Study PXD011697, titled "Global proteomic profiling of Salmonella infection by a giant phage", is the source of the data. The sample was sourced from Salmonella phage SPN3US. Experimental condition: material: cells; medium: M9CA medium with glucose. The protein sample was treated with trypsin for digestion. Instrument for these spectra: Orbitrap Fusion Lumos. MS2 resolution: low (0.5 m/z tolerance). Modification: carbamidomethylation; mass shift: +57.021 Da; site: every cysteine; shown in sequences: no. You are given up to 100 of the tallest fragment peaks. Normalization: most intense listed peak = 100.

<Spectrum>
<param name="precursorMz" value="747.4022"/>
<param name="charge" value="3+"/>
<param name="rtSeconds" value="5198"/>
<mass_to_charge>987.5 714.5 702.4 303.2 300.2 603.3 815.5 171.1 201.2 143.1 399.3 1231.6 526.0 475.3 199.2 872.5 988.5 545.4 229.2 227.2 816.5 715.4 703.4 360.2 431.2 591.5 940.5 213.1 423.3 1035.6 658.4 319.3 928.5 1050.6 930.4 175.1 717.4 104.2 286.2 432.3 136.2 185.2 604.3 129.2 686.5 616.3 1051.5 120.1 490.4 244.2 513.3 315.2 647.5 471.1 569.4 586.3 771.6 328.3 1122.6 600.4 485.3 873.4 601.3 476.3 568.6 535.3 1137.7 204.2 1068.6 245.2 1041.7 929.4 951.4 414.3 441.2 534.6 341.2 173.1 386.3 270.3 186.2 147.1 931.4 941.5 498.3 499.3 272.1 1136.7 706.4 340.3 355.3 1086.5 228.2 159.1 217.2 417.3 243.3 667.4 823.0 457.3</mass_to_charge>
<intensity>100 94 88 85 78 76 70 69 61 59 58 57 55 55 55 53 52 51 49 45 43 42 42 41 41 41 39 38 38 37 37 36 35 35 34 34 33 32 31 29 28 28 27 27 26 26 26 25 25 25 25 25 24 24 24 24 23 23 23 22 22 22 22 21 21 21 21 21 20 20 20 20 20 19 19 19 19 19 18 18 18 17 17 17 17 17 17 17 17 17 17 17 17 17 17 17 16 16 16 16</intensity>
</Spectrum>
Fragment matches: W immonium 159.1, y(1) 175.1, b(3) 2+ 217.2, y(2)-NH3 272.1, y(3)-H2O 399.3, y(3) 417.3, b(4)-NH3 513.3, y(4) 603.3, y(4) isotope 604.3, b(6) 714.5, y(5) 717.4, y(8) 930.4, y(8) isotope 931.4, b(8) 940.5, b(8) isotope 941.5, y(9) 987.5, y(9) isotope 988.5, y(10) 1086.5, b(10)-H2O 1136.7
First choice: YRLPAIPELTVGGGVNWQNR, probability 99%
PTMs: none
Chemical formula: C101H158N30O28
Calculated monoisotopic mass: 2239.1862 Da
Mass error: -0.6 ppm
Explained intensity: 21%
Bond coverage: 10 of 19
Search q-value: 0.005
Neutral mass: 2239.185 Da